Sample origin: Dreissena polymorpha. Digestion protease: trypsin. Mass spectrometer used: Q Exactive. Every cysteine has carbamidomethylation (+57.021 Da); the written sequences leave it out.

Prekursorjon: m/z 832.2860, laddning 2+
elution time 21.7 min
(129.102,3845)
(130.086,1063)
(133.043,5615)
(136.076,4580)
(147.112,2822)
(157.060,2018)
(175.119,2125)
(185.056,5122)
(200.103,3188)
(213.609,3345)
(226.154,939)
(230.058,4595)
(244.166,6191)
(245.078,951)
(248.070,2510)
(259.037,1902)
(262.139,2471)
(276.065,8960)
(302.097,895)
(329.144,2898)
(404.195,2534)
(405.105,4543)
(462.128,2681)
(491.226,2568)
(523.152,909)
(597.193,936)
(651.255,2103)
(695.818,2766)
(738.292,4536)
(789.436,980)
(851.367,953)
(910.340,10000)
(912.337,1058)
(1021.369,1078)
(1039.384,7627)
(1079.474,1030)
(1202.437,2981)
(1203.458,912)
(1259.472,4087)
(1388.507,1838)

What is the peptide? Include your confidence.
CDEGYEGDSCSCPK
Confidence in the match: very high
Next best: none close

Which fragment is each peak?
147.11: y1
244.17: y2
404.20: y3
491.23: y4
651.26: y5
738.29: y6
910.34: y8
1039.38: y9
1202.44: y10
1259.47: y11
1388.51: y12
276.07: b2
405.11: b3
462.13: b4
129.10: y1-H2O
130.09: y1-NH3
226.15: y2-H2O
1021.37: y9-H2O
133.04: a1
248.07: a2
245.08: int. DE
302.10: int. DEG
136.08: Imm-Y

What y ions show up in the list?
y1, y2, y3, y4, y5, y6, y8, y9, y10, y11 and y12.

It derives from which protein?
Integrin beta (DPMN_036861, A0A9D4MDC5), residues 452 to 465; number of other genes with the same peptide: 1.

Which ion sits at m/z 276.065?
The identity of the m/z 276.065 peak is b2: the first 2 residues (CD), charge 1+.